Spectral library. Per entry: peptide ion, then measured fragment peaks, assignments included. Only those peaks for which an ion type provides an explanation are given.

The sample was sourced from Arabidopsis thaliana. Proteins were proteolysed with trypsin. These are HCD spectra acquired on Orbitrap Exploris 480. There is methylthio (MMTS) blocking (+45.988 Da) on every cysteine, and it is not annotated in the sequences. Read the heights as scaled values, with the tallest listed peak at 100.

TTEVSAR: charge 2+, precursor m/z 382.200
561.300/100 [y5]
432.258/51 [y4]
175.108/43 [a2]
203.103/28 [b2]
333.189/25 [y3]
185.092/19 [b2-H2O]
662.348/18 [y6]
175.120/15 [y1]
543.288/12 [y5-H2O]
316.163/7 [y3-NH3]
231.098/6 [int(TE)]
314.135/6 [b3-H2O]
159.077/6 [int(SA)]
141.066/5 [int(SA-H2O)]
246.157/4 [y2]
158.093/3 [y1-NH3]
332.145/3 [b3]
229.131/3 [y2-NH3]
644.339/2 [y6-H2O]
213.087/2 [int(TE-H2O)]
Posterior probability: 0.99

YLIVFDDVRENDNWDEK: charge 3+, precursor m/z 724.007
249.161/100 [a2]
136.076/98 [imm. Y]
277.155/68 [b2]
890.895/56 [y14²⁺]
947.437/50 [y15²⁺]
841.361/44 [y13²⁺]
258.146/27 [y2-H2O]
276.156/25 [y2]
652.798/23 [y10²⁺]
185.166/19 [int(IV-CO)]
147.113/14 [y1]
129.103/13 [y1-H2O]
391.184/13 [y3]
130.087/11 [y1-NH3]
390.240/10 [b3]
159.092/10 [imm. W]
120.081/10 [imm. F]
710.312/10 [y11²⁺]
691.307/9 [y5]
767.827/8 [y12²⁺]
199.181/7 [int(LI-CO)]
213.160/7 [int(IV)]
577.263/6 [y4]
882.388/5 [y14-NH3²⁺]
1003.977/4 [y16²⁺]
1205.532/4 [y9]
832.854/4 [y13-NH3²⁺]
373.174/3 [y3-H2O]
326.244/3 [int(LIV)]
938.927/3 [b15-H2O²⁺]
1664.692/3 [y13-NH3]
477.199/3 [int(VFDD)]
227.176/3 [int(LI)]
832.357/3 [y13-H2O²⁺]
Posterior probability: 0.99